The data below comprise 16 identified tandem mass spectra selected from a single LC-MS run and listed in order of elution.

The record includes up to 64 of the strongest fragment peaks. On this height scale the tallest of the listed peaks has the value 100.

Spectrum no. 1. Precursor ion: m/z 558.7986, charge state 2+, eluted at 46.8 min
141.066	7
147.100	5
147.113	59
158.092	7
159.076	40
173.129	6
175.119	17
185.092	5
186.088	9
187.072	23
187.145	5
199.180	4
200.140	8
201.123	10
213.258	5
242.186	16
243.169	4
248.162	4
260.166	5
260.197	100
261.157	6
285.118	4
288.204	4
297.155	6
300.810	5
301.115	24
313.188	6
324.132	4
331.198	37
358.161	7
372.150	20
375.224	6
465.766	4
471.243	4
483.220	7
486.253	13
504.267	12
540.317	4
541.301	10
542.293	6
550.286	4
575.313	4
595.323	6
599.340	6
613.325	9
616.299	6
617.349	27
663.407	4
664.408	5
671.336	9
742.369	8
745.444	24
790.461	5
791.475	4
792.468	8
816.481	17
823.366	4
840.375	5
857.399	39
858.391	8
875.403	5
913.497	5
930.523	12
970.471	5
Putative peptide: DANAKLEDLK, 99%
Modifications: none | Monoisotopic mass: 1115.5823 Da | Bond coverage: 8 of 9
Assignments: 147.113 = y1 | 260.197 = y2 | 375.224 = y3 | 504.267 = y4 | 617.349 = y5 | 745.444 = y6 | 816.481 = y7 | 930.523 = y8 | 465.766 = y8^2 | 187.072 = b2 | 301.115 = b3 | 372.150 = b4 | 613.325 = b6 | 742.369 = b7 | 857.399 = b8 | 242.186 = y2-H2O | 243.169 = y2-NH3 | 486.253 = y4-H2O | 599.340 = y5-H2O | 913.497 = y8-NH3 | 483.220 = b5-NH3 | 595.323 = b6-H2O | 840.375 = b8-NH3 | 159.076 = a2 | 550.286 = parent-NH3^2 | 158.092 = int AN-CO | 186.088 = int AN | 200.140 = int AK | 358.161 = int LED | 471.243 = int LEDL

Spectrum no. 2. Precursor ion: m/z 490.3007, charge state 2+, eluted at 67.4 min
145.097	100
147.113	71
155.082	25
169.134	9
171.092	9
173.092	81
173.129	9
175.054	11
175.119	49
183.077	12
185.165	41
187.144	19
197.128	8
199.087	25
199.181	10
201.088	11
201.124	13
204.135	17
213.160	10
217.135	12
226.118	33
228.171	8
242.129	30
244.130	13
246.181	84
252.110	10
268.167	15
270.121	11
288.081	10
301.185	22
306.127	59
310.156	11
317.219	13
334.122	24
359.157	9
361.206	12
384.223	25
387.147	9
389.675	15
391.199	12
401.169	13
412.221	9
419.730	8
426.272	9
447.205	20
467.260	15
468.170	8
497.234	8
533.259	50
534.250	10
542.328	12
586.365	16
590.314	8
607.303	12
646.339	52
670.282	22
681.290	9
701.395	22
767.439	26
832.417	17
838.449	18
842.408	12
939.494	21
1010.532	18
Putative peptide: VLPQLQPGK, 98%
Modifications: none | Monoisotopic mass: 978.5862 Da | Bond coverage: 5 of 8 | From protein: Guanylate cyclase soluble subunit beta-1 (Gucy1b1, P20595)
Assignments: 147.113 = y1 | 204.135 = y2 | 301.185 = y3 | 542.328 = y5 | 767.439 = y7 | 384.223 = y7^2 | 213.160 = b2 | 412.221 = y4-NH3 | 185.165 = a2
Probably mixed in: TAATIATHDLQAVR, charge 3, m/z 489.94; its peaks: 173.092 = b2 | 175.119 = y1 | 244.130 = b3 | 586.365 = y5 | 701.395 = y6 | 838.449 = y7 | 939.494 = y8 | 1010.532 = y9

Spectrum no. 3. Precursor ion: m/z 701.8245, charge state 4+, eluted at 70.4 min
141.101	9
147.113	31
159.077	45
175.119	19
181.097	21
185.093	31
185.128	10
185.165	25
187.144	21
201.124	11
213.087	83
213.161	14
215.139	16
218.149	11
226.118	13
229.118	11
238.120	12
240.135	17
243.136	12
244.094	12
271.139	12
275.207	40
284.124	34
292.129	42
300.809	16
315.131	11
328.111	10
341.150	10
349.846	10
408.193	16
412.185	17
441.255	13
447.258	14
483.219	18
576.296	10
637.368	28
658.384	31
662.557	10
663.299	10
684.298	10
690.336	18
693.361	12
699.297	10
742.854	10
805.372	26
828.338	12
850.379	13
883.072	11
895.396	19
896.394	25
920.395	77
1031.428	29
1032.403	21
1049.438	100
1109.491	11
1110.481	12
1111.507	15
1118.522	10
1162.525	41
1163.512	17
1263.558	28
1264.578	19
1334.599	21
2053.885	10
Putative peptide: GTPDAGAASEEKGDIAATLEDDNEGDKK, 90%
Modifications: none | Monoisotopic mass: 2803.2632 Da | Bond coverage: 13 of 27
Assignments: 147.113 = y1 | 275.207 = y2 | 447.258 = y4 | 576.296 = y5 | 690.336 = y6 | 805.372 = y7 | 920.395 = y8 | 1049.438 = y9 | 1162.525 = y10 | 1263.558 = y11 | 1334.599 = y12 | 850.379 = y25^3 | 159.077 = b2 | 1031.428 = y9-H2O | 1032.403 = y9-NH3 | 1109.491 = y21-NH3^2 | 238.120 = b3-H2O | 244.094 = int DAG | 271.139 = int AGAA | 284.124 = int PDA | 315.131 = int DAGA | 412.185 = int PDAGA | 483.219 = int PDAGAA

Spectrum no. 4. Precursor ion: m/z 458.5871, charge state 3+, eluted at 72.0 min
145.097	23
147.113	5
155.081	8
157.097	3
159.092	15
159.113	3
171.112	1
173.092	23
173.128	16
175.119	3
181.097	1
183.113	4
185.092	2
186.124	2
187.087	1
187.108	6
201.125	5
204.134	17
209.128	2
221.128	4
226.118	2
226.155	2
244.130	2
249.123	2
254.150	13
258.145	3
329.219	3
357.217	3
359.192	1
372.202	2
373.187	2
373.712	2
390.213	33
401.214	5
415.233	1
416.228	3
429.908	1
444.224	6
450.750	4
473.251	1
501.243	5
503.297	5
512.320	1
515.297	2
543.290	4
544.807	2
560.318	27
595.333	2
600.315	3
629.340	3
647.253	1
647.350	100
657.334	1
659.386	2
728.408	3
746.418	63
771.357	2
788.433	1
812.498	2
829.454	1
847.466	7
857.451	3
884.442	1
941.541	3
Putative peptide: SPTFELERPVAK, 90%
Modifications: none | Monoisotopic mass: 1372.7351 Da | Bond coverage: 6 of 11 | From protein: Secernin 3 (Scrn3, A0A0G2K189)
Assignments: 147.113 = y1 | 159.113 = y3^2 | 812.498 = y7 | 941.541 = y8 | 544.807 = y9^2 | 595.333 = y10^2 | 185.092 = b2 | 201.125 = y2-NH3 | 157.097 = a2 | 258.145 = a3

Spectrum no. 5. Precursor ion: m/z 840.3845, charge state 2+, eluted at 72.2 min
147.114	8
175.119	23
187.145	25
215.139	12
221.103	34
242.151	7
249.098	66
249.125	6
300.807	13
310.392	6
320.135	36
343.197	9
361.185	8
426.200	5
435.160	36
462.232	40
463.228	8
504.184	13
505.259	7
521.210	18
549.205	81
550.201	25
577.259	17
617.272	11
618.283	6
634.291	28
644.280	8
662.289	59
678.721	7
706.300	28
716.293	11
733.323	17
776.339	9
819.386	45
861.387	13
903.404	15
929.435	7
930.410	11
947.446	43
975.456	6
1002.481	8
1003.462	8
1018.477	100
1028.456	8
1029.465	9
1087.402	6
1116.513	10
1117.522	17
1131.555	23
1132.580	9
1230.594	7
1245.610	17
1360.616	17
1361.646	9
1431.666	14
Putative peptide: [Gln->pyro-Glu]-QHADNIAQLEDTGER, 99%
Modifications: cyclisation to pyroglutamate on the N-terminus | Monoisotopic mass: 1678.7547 Da | Bond coverage: 12 of 14 | From protein: Trim14 protein (Trim14, B2RYH2)
Assignments: 175.119 = y1 | 361.185 = y3 | 462.232 = y4 | 577.259 = y5 | 706.300 = y6 | 819.386 = y7 | 947.446 = y8 | 1018.477 = y9 | 1131.555 = y10 | 1245.610 = y11 | 1360.616 = y12 | 1431.666 = y13 | 249.098 = b2 | 320.135 = b3 | 435.160 = b4 | 549.205 = b5 | 662.289 = b6 | 733.323 = b7 | 861.387 = b8 | 929.435 = y8-H2O | 930.410 = y8-NH3 | 644.280 = b6-H2O | 716.293 = b7-NH3 | 221.103 = a2 | 521.210 = a5 | 634.291 = a6 | 242.151 = int QL

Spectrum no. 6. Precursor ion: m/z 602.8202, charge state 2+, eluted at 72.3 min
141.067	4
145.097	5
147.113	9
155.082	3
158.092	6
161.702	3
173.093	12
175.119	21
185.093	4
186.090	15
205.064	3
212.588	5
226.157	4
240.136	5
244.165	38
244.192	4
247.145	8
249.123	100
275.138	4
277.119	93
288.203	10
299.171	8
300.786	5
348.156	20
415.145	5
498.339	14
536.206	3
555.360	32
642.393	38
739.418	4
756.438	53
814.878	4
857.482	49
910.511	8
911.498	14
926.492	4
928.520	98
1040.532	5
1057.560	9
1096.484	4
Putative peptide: FEATNSGPILR, 99%
Modifications: none | Monoisotopic mass: 1203.6248 Da | Bond coverage: 9 of 10 | From protein: IQ motif containing GTPase activating protein 2 (Iqgap2, A0A8I6AM38)
Assignments: 175.119 = y1 | 288.203 = y2 | 498.339 = y4 | 555.360 = y5 | 642.393 = y6 | 756.438 = y7 | 857.482 = y8 | 928.520 = y9 | 1057.560 = y10 | 277.119 = b2 | 348.156 = b3 | 158.092 = y1-NH3 | 739.418 = y7-NH3 | 910.511 = y9-H2O | 911.498 = y9-NH3 | 1040.532 = y10-NH3 | 249.123 = a2 | 145.097 = int AT-CO | 155.082 = int GP | 173.093 = int AT

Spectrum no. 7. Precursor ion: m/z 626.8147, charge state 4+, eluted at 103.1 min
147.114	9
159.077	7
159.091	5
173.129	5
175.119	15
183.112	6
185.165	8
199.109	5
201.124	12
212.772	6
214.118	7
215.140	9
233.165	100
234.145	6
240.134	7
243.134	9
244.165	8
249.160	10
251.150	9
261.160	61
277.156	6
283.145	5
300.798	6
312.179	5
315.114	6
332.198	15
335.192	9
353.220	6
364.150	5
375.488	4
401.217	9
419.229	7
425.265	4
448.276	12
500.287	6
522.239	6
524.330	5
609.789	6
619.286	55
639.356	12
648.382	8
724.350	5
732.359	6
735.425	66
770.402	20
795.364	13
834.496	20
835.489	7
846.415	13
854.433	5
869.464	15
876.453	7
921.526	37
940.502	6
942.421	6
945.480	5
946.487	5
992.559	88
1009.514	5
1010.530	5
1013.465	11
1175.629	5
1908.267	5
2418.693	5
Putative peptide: NKHEM[Oxidation]VVYEAASAIVNLPGC[Carbamidomethyl]SAK, 90%
Modifications: oxidation on M5 and carbamidomethylation on C20 | Monoisotopic mass: 2503.2199 Da | Bond coverage: 7 of 22 | From protein: Coatomer subunit gamma-1 (Copg1, Q4AEF8)
Assignments: 147.114 = y1 | 522.239 = y5 | 619.286 = y6 | 732.359 = y7 | 846.415 = y8 | 945.480 = y9 | 854.433 = b7 | 201.124 = y2-NH3 | 946.487 = y9 iso1
Probably mixed in: FLASVSTVLTSK, charge 2, m/z 626.86; its peaks: 234.145 = y2 | 261.160 = b2 | 332.198 = b3 | 335.192 = y3 | 419.229 = b4 | 448.276 = y4 | 735.425 = y7 | 834.496 = y8 | 921.526 = y9 | 992.559 = y10

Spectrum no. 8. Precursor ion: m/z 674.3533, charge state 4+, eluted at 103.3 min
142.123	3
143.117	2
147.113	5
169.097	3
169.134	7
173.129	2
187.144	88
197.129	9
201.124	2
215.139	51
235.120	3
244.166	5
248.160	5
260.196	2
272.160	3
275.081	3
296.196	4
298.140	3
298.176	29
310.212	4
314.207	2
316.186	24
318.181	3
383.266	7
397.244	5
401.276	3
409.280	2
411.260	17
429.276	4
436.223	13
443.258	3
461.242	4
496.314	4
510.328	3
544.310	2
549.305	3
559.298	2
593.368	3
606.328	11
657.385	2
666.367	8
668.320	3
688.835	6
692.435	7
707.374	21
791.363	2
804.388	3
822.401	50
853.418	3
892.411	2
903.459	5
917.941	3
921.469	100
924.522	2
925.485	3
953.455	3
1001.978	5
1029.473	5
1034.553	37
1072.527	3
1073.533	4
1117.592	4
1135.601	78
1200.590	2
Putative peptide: VPVLSPVPAESELPHLHTGTGDSAQR, 90%
Modifications: none | Monoisotopic mass: 2693.3773 Da | Bond coverage: 14 of 25 | From protein: Acyl-CoA-binding domain-containing protein 4 (Acbd4, Q6DGF9)
Assignments: 461.242 = y4 | 791.363 = y8 | 892.411 = y9 | 1029.473 = y10 | 688.835 = y13^2 | 853.418 = y16^2 | 917.941 = y17^2 | 953.455 = y18^2 | 1001.978 = y19^2 | 668.320 = y19^3 | 197.129 = b2 | 296.196 = b3 | 409.280 = b4 | 496.314 = b5 | 593.368 = b6 | 692.435 = b7 | 1117.592 = b22^2 | 169.134 = a2

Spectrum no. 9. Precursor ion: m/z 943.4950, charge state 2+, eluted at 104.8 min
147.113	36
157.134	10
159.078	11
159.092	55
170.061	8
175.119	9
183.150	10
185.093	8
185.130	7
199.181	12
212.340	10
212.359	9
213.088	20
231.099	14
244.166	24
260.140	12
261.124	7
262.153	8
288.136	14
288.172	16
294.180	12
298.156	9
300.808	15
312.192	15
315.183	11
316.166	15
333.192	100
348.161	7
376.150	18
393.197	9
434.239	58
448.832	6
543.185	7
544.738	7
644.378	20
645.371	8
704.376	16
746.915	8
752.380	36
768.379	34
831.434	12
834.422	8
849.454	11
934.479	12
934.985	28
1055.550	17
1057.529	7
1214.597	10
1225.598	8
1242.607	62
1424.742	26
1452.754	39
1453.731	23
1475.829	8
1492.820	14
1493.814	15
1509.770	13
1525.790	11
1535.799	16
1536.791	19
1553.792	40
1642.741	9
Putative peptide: ETYPALRPEANPLTWK, 99%
Modifications: none | Monoisotopic mass: 1884.9734 Da | Bond coverage: 8 of 15
Assignments: 147.113 = y1 | 333.192 = y2 | 434.239 = y3 | 644.378 = y5 | 1055.550 = y9 | 1492.820 = y13 | 746.915 = y13^2 | 231.099 = b2 | 831.434 = b7 | 1057.529 = b9 | 1242.607 = b11 | 1452.754 = b13 | 1553.792 = b14 | 315.183 = y2-H2O | 316.166 = y2-NH3 | 213.088 = b2-H2O | 376.150 = b3-H2O | 1424.742 = a13 | 1525.790 = a14 | 934.479 = parent-H2O^2 | 934.985 = parent-NH3^2 | 157.134 = int AL-CO | 185.130 = int AL | 260.140 = int TW-CO | 261.124 = int YP | 288.136 = int TW | 294.180 = int PLT-H2O | 312.192 = int PLT | 159.092 = immonium W | 1493.814 = y13 iso1

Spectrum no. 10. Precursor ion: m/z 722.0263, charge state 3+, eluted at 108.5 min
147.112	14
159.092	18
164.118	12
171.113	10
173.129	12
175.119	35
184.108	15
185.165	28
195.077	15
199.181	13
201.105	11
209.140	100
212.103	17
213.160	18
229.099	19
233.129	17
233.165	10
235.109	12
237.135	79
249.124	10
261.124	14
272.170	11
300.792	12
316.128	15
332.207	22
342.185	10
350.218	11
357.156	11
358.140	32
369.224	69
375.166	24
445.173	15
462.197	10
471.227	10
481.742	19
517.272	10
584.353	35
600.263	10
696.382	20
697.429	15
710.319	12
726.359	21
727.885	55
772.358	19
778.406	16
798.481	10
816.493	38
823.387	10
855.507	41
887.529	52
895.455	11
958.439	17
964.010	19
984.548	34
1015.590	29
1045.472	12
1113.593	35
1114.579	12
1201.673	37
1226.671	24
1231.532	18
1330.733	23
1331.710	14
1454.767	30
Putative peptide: NPYSFTPMLEEGTLSKPPR, 90%
Modifications: none | Monoisotopic mass: 2163.0670 Da | Bond coverage: 15 of 18 | From protein: Pyridine nucleotide-disulfide oxidoreductase domain-containing protein 2 (Pyroxd2, Q68FT3)
Assignments: 175.119 = y1 | 272.170 = y2 | 369.224 = y3 | 584.353 = y5 | 697.429 = y6 | 798.481 = y7 | 855.507 = y8 | 984.548 = y9 | 1113.593 = y10 | 1226.671 = y11 | 1454.767 = y13 | 727.885 = y13^2 | 778.406 = y14^2 | 895.455 = y16^2 | 212.103 = b2 | 375.166 = b3 | 462.197 = b4 | 710.319 = b6 | 195.077 = b2-NH3 | 357.156 = b3-H2O | 358.140 = b3-NH3 | 445.173 = b4-NH3 | 184.108 = a2 | 342.185 = int PML | 471.227 = int PMLE
Probably mixed in: HVIAQFHEWQAGTGLILSR, charge 3, m/z 721.72; its peaks: 237.135 = b2 | 350.218 = b3 | 696.382 = b6 | 816.493 = y8 | 887.529 = y9 | 1015.590 = y10 | 1201.673 = y11

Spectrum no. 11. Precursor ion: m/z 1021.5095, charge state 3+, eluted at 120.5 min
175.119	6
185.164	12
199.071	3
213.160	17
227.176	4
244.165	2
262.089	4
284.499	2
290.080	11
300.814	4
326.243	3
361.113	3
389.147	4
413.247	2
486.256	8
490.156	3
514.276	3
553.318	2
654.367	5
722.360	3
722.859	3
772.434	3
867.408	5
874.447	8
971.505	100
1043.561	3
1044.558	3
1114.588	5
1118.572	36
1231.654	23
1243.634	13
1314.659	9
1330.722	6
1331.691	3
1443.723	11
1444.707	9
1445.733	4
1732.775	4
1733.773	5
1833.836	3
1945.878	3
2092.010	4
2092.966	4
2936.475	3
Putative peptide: VLIEAM[Oxidation]VDRAEAEC[Carbamidomethyl]EVLFPGYTHLQR, 99%
Modifications: oxidation on M6 and carbamidomethylation on C14 | Monoisotopic mass: 3061.5001 Da | Bond coverage: 16 of 25 | From protein: Argininosuccinate lyase (Asl, P20673)
Assignments: 175.119 = y1 | 553.318 = y4 | 654.367 = y5 | 874.447 = y7 | 971.505 = y8 | 486.256 = y8^2 | 1118.572 = y9 | 1231.654 = y10 | 1330.722 = y11 | 213.160 = b2 | 326.243 = b3 | 772.434 = b7 | 1043.561 = b9 | 1114.588 = b10 | 1243.634 = b11 | 1314.659 = b12 | 1443.723 = b13 | 722.360 = b13^2 | 1732.775 = b15 | 2092.010 = b18 | 1444.707 = b25^2 | 185.164 = a2 | 227.176 = int LI | 290.080 = int EC[Carbamidomethyl] | 389.147 = int C[Carbamidomethyl]EV | 490.156 = int EAEC[Carbamidomethyl] | 722.859 = b13^2 iso1 | 1044.558 = b9 iso1 | 1733.773 = b15 iso1

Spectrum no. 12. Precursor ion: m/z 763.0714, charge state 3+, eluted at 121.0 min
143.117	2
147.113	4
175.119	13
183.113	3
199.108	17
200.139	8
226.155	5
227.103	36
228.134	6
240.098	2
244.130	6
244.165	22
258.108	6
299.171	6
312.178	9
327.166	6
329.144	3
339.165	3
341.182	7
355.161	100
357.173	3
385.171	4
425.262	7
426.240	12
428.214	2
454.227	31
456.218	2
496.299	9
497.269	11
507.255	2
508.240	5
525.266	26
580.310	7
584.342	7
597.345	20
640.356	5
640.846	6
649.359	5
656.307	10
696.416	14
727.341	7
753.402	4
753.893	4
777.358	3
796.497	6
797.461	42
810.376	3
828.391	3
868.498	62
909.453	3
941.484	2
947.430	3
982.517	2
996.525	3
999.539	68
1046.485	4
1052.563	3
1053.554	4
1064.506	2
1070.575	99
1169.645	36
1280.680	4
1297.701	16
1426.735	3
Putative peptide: ESYHFLSTVVDNVVLPKDPK, 90%
Modifications: none | Monoisotopic mass: 2286.1896 Da | Bond coverage: 6 of 19 | From protein: Liver carboxylesterase 1F (Ces1f, Q64573)
Assignments: 147.113 = y1 | 244.165 = y2 | 584.342 = y5 | 796.497 = y7 | 777.358 = b6 | 1064.506 = b9 | 226.155 = y2-H2O | 341.182 = y3-H2O | 496.299 = y9-H2O^2 | 1070.575 = y19-H2O^2 | 947.430 = b8-H2O | 1046.485 = b9-H2O

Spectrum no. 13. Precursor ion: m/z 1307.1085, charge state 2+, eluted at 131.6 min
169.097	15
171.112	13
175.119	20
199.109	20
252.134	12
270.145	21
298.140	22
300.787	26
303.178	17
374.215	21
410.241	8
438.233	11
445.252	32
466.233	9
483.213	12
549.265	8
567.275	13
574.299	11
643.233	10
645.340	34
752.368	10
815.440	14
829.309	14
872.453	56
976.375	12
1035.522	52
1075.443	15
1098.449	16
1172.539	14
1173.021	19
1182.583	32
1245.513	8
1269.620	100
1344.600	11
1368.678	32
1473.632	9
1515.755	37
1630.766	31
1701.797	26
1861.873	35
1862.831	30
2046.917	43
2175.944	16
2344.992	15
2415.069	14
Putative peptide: TPAPAEGQC[Carbamidomethyl]ADFVSFYGGLAEAAQR, 99%
Modifications: carbamidomethylation on C9 | Monoisotopic mass: 2612.1966 Da | Bond coverage: 20 of 24 | From protein: Malonyl-CoA decarboxylase, mitochondrial (Mlycd, Q920F5)
Assignments: 175.119 = y1 | 303.178 = y2 | 374.215 = y3 | 445.252 = y4 | 574.299 = y5 | 645.340 = y6 | 815.440 = y8 | 872.453 = y9 | 1035.522 = y10 | 1182.583 = y11 | 1269.620 = y12 | 1368.678 = y13 | 1515.755 = y14 | 1630.766 = y15 | 1701.797 = y16 | 1861.873 = y17 | 2046.917 = y19 | 2175.944 = y20 | 1172.539 = y22^2 | 2415.069 = y23 | 199.109 = b2 | 270.145 = b3 | 438.233 = b5 | 567.275 = b6 | 752.368 = b8 | 1098.449 = b11 | 1245.513 = b12 | 1344.600 = b13 | 252.134 = b3-H2O | 549.265 = b6-H2O | 171.112 = a2 | 410.241 = a5 | 169.097 = int PA | 298.140 = int PAE

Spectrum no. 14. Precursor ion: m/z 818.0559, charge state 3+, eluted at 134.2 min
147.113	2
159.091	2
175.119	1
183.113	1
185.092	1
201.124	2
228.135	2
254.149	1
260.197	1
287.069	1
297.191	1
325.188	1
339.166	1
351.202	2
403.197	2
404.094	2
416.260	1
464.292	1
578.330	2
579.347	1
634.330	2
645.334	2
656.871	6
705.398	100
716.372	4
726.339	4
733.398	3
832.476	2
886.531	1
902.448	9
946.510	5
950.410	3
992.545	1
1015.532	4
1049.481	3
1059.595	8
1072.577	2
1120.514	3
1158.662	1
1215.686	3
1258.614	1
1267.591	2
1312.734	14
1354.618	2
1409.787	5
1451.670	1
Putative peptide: EVQSEFVEVM[Oxidation]NEIWANDQIR, 90%
Modifications: oxidation on M10 | Monoisotopic mass: 2451.1376 Da | Bond coverage: 7 of 19
Assignments: 175.119 = y1 | 416.260 = y3 | 645.334 = y5 | 716.372 = y6 | 902.448 = y7 | 1015.532 = y8 | 1258.614 = y10 | 339.166 = b3-H2O | 201.124 = a2 | 159.091 = immonium W
Probably mixed in: AGVPPGVINVVFGTGPR, charge 2, m/z 818.97; its peaks: 228.135 = b3 | 325.188 = b4 | 578.330 = b7 | 634.330 = y6 | 733.398 = y7 | 946.510 = y9 | 1059.595 = y10 | 1158.662 = y11 | 1215.686 = y12 | 1312.734 = y13 | 1409.787 = y14

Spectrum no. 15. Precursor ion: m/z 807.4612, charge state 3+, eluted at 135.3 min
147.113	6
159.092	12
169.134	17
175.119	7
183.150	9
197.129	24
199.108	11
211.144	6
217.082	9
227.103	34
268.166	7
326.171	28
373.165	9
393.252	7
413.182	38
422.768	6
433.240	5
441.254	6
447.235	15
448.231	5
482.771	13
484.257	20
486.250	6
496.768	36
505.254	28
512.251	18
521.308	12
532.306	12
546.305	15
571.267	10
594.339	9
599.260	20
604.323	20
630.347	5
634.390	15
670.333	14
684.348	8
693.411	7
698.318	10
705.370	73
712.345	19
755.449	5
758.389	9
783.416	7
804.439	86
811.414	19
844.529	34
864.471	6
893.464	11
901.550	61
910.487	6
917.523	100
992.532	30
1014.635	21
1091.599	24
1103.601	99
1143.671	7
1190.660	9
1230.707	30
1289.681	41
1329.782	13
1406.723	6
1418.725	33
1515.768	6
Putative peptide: VPFIHVGNQVVSELGPIIQFVK, 99%
Modifications: none | Monoisotopic mass: 2419.3628 Da | Bond coverage: 15 of 21 | From protein: Metaxin 2 (Mtx2, A0A8I5ZX94)
Assignments: 147.113 = y1 | 393.252 = y3 | 521.308 = y4 | 634.390 = y5 | 844.529 = y7 | 422.768 = y7^2 | 901.550 = y8 | 1014.635 = y9 | 1143.671 = y10 | 1230.707 = y11 | 1329.782 = y12 | 197.129 = b2 | 594.339 = b5 | 693.411 = b6 | 864.471 = b8 | 992.532 = b9 | 496.768 = b9^2 | 1091.599 = b10 | 546.305 = b10^2 | 1190.660 = b11 | 630.347 = b12-H2O^2 | 169.134 = a2 | 268.166 = int LGP

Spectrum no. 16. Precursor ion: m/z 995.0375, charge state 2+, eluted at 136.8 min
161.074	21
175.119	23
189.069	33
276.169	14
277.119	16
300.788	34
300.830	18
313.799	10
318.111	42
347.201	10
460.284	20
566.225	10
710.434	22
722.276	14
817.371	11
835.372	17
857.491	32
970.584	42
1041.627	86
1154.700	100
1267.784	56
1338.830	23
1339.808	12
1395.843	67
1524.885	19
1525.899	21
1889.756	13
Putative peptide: GMEFEGAIIALFHLLATR, 99%
Modifications: none | Monoisotopic mass: 1988.0554 Da | Bond coverage: 15 of 17
Assignments: 175.119 = y1 | 276.169 = y2 | 347.201 = y3 | 460.284 = y4 | 710.434 = y6 | 857.491 = y7 | 970.584 = y8 | 1041.627 = y9 | 1154.700 = y10 | 1267.784 = y11 | 1338.830 = y12 | 1395.843 = y13 | 1524.885 = y14 | 189.069 = b2 | 318.111 = b3 | 722.276 = b7 | 835.372 = b8 | 817.371 = b8-H2O | 161.074 = a2 | 277.119 = int EF | 1525.899 = y14 iso1

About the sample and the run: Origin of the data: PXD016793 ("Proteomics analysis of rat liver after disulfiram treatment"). This one is from Rattus norvegicus. Recorded for this sample: strain: Sprague-Dawley; material: liver; treatment: none (standard diet alone); dose: 0 mg/kg body weight; medium: standard diet; time: 12 weeks. Proteolysis: trypsin. Setup: Q Exactive, HCD.